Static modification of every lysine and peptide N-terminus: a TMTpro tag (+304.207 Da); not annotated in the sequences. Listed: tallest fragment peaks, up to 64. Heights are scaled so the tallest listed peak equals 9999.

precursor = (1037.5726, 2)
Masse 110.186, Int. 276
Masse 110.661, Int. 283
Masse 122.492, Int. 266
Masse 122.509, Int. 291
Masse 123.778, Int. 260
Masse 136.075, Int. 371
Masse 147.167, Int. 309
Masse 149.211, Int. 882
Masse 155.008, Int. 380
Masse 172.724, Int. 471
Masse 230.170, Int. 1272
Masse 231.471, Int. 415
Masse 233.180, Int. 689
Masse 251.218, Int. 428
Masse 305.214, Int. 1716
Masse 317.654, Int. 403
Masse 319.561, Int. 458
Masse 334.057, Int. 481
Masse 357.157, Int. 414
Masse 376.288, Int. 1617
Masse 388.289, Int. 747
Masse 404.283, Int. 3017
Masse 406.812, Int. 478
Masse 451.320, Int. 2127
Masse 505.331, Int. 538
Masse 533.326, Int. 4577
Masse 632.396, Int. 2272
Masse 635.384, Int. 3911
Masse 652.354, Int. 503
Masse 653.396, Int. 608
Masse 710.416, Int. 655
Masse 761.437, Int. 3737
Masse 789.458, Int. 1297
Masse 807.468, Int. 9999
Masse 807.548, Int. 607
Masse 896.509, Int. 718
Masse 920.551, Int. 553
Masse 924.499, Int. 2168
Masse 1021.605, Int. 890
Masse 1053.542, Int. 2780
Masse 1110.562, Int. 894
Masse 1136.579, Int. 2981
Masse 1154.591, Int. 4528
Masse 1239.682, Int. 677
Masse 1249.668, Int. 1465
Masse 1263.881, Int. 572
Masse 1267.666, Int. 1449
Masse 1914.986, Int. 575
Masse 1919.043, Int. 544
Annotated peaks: y1 (451.320), y2 (653.396), y3 (710.416), y4 (807.468), y5 (920.551), y6 (1021.605), b1 (404.283), b2 (533.326), b3 (632.396), b4 (761.437), b5 (924.499), b6 (1053.542), b7 (1154.591), b8 (1267.666), y2-H2O (635.384), y4-H2O (789.458), b7-H2O (1136.579), b8-H2O (1249.668), a1 (376.288), a2 (505.331), a5 (896.509), a8 (1239.682), PGW[Oxidation] internal (357.157), Y immonium (136.075), tag ion (305.214)
Hits:
  VEVEYETLPGW[Oxidation]K, 90%
Formula: C84[13C]14H150N16[15N]4O28
Theoretical neutral mass: 2073.1280 Da
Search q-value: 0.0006
Precursor neutral mass: 2073.131 Da
Order taken from the database: none

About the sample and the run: Sample from Mus musculus. Digest: trypsin. What were the spectra measured on? Orbitrap Fusion Lumos.